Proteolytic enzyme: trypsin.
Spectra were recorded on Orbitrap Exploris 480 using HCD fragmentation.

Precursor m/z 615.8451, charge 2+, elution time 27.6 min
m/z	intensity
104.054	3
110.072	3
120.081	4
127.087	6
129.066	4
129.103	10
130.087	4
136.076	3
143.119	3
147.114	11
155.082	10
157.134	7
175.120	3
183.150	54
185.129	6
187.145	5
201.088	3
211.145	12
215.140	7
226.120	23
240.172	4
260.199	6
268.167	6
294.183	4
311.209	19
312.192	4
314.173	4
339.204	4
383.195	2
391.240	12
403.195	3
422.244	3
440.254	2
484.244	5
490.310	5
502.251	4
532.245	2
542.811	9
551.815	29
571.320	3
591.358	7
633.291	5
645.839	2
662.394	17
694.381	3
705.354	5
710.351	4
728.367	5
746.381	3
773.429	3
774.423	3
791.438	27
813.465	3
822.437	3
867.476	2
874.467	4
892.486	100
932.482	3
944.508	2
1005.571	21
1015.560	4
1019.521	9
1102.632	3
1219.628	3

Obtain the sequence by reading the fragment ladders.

The precursor has m/z 615.8451 and charge 2+, which gives a neutral mass of 1229.676 Da.

y series, read from the C-terminus, beginning at water plus a proton (19.018):
y1 147.114: +128.096 = K
y2 260.199: +113.085 = L/I
y3 391.240: +131.041 = M
y4 490.310: +99.070 = V
y5 591.358: +101.048 = T
y6 662.394: +71.036 = A
y7 791.438: +129.044 = E
y8 892.486: +101.048 = T
y9 1005.571: +113.085 = L/I
y10 1102.632: +97.061 = P
Intact peptide (MH+) less the final y ion: 128.05 = tentatively Q, or A + G, order unknown

b ladder, read from the N-terminal end, beginning with a proton (1.007):
b(n) 129.066: +128.059 = tentatively Q, or A + G, order unknown
b(n) 226.120: +97.054 = P
b(n) 339.204: +113.084 = L/I
b(n) 440.254: +101.050 = T

Partial sequence: <gap 128.059>PLTEATVMLK. Read L as L or I.

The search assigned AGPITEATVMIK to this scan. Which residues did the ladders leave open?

Gap 128.059 -> AG (128.059)
Peptide mass: 1229.669 Da (calculated).

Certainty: very high
Peak annotations:
m/z 104.054: imm. M
m/z 127.087: int(GP-CO)
m/z 129.066: b2+
m/z 129.103: y1-H2O+
m/z 130.087: y1-NH3+
m/z 147.114: y1+
m/z 155.082: int(GP)
m/z 183.150: int(PI-CO)
m/z 187.145: int(IT-CO)
m/z 201.088: int(EA)
m/z 211.145: int(PI)
m/z 215.140: int(IT)
m/z 226.120: b3+
m/z 260.199: y2+
m/z 268.167: int(GPI)
m/z 294.183: int(PIT-H2O)
m/z 311.209: a4+
m/z 312.192: int(PIT)
m/z 339.204: b4+
m/z 391.240: y3+
m/z 422.244: b5-H2O+
m/z 440.254: b5+
m/z 490.310: y4+
m/z 542.811: y10-H2O++
m/z 551.815: y10++
m/z 571.320: y11-H2O++
m/z 591.358: y5+
m/z 662.394: y6+
m/z 773.429: y7-H2O+
m/z 791.438: y7+
m/z 822.437: b9-H2O+
m/z 874.467: y8-H2O+
m/z 892.486: y8+
m/z 1005.571: y9+
m/z 1102.632: y10+
Likely co-fragmented peptide: LAEIEASISNLSDEKAR, charge 3, m/z 615.99; its peaks: y1+ 175.120, b2+ 185.129, b3+ 314.173, y6+ 705.354, y8+ 932.482, y9+ 1019.521, y11+ 1219.628